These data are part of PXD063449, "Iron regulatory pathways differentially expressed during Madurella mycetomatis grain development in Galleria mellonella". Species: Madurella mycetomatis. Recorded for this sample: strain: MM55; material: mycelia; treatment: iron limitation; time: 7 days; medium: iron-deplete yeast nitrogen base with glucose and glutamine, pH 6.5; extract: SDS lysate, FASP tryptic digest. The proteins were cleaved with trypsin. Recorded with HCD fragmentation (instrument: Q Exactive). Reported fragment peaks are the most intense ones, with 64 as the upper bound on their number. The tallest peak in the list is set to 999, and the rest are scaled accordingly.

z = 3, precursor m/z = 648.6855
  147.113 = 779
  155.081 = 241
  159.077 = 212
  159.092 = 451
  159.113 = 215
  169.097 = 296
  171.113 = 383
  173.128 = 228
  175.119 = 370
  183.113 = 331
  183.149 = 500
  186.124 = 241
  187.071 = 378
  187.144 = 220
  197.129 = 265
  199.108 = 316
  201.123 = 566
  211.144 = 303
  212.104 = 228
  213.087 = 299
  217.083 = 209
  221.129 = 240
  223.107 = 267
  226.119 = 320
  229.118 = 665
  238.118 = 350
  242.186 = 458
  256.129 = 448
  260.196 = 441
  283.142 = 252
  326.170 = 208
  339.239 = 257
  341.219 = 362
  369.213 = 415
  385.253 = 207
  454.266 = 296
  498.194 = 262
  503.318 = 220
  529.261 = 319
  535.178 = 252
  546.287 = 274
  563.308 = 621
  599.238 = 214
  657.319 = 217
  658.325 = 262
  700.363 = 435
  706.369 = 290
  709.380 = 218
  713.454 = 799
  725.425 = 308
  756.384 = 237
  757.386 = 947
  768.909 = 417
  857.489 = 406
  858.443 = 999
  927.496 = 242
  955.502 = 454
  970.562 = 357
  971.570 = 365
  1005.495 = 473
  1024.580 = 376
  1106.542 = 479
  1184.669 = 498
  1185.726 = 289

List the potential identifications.
LDLKPTGLTFTGHSDTLK
Estimated probability: 0.99
Not ruled out: none

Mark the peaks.
147.11,y1+
260.20,y2+
563.31,y5+
700.36,y6+
757.39,y7+
858.44,y8+
1005.50,y9+
1106.54,y10+
229.12,b2+
725.43,b7+
242.19,y2-H2O+
546.29,y5-NH3+
201.12,a2+
238.12,PTG-H2O internal
256.13,PTG internal
339.24,LKP internal
369.21,PTGL internal
454.27,DLKP internal
Probable second peptide in the scan: KAEEAQVSISALPLKDLK [z=3] - y4+ 503.32, b5+ 529.26, b6+ 657.32, y6+ 713.45, b7+ 756.38